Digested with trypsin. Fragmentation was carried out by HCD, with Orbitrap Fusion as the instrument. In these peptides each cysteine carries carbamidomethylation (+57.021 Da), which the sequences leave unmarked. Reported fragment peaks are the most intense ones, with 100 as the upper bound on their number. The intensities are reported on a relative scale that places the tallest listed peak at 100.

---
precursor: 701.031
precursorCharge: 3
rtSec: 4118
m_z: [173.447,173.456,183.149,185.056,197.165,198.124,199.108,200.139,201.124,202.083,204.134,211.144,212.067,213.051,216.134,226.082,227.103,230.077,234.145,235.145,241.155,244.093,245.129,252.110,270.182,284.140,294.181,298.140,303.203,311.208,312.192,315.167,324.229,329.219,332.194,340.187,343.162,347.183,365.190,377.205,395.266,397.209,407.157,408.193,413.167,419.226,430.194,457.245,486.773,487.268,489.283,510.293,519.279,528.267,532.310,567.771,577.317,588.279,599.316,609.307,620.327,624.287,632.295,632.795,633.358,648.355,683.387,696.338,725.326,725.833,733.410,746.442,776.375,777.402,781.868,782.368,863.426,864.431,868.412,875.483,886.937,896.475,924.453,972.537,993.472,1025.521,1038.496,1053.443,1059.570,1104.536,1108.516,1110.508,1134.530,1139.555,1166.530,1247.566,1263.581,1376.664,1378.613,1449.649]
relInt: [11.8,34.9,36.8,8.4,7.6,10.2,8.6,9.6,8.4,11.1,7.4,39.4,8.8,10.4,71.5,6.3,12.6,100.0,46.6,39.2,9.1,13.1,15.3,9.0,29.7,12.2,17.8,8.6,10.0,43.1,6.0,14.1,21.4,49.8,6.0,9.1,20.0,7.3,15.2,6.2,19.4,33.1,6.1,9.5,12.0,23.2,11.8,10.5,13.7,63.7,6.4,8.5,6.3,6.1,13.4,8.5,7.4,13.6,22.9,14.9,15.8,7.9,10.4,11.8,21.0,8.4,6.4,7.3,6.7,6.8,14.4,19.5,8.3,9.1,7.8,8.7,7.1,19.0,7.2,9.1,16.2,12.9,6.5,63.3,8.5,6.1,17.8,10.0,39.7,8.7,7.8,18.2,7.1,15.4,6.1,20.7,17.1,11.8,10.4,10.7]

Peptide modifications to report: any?
No, nothing to report.

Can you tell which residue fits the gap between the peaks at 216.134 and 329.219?
That is a gap of 113.085, so it matches leucine or isoleucine (L/I) (residue mass 113.084).

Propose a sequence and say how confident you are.
SKLPIIAMHNQNDEIYSK
ID confidence: 0.99

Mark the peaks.
b2-H2O 198.12; y3²⁺ 199.11; b2 216.13; y2 234.15; b5²⁺ 270.18; b3-H2O 311.21; b3-NH3 312.19; LPI internal 324.23; b3 329.22; PIIA internal 395.27; y3 397.21; y4 510.29; y10²⁺ 624.29; y12²⁺ 725.33; y12²⁺+i 725.83; y13²⁺ 781.87; y13²⁺+i 782.37; y7 868.41; y15²⁺ 886.94; y9 1110.51; y10 1247.57; y11 1378.61; y12 1449.65

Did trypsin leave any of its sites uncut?
Missed after K2; count 1.

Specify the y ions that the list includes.
y2, y3, y4, y7, y9, y10, y11, y12, y13 and y15.

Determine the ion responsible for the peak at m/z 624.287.
m/z 624.287 is labelled y10²⁺, which refers to the last 10 residues (HNQNDEIYSK), charge 2+.